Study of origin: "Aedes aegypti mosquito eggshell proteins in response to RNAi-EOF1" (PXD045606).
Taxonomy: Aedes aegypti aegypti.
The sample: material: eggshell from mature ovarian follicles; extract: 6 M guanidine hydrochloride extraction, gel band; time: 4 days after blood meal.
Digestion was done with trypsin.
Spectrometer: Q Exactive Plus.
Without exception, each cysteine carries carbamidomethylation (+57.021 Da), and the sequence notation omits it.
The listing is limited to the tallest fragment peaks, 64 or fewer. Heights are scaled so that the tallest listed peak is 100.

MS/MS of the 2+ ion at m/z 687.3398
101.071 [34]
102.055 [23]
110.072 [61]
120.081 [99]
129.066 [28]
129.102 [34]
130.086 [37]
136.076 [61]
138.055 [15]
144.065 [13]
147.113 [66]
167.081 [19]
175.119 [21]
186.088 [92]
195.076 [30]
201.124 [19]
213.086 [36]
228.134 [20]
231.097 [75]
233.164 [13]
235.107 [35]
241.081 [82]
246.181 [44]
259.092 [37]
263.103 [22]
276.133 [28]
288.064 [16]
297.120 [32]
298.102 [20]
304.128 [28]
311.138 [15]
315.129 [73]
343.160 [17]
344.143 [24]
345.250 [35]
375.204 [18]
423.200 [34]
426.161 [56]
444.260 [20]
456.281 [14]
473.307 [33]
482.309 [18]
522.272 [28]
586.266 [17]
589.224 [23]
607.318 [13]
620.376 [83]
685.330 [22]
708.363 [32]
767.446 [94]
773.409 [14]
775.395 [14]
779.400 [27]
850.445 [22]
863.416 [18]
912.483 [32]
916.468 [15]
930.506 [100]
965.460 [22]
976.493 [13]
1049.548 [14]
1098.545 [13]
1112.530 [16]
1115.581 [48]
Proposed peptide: EEGQYFFQVVK (0.99)
Modifications: none
Calculated mass: 1372.6663 Da
Bonds covered: 8 of 10
Neutral mass: 1372.665 Da
Fragment assignments: 147.113 y1 | 246.181 y2 | 345.250 y3 | 473.307 y4 | 620.376 y5 | 767.446 y6 | 930.506 y7 | 1115.581 y9 | 259.092 b2 | 129.102 y1-18 | 130.086 y1-17 | 456.281 y4-17 | 241.081 b2-18 | 298.102 b3-18 | 426.161 b4-18 | 589.224 b5-18 | 102.055 a1 | 231.097 a2 | 186.088 internal GQ | 228.134 internal QV | 276.133 internal FQ | 297.120 internal EGQ-18 | 311.138 internal YF | 315.129 internal EGQ | 375.204 internal FQV | 423.200 internal FFQ | 522.272 internal FFQV | 586.266 internal QYFF | 101.071 imm. Q | 120.081 imm. F | 136.076 imm. Y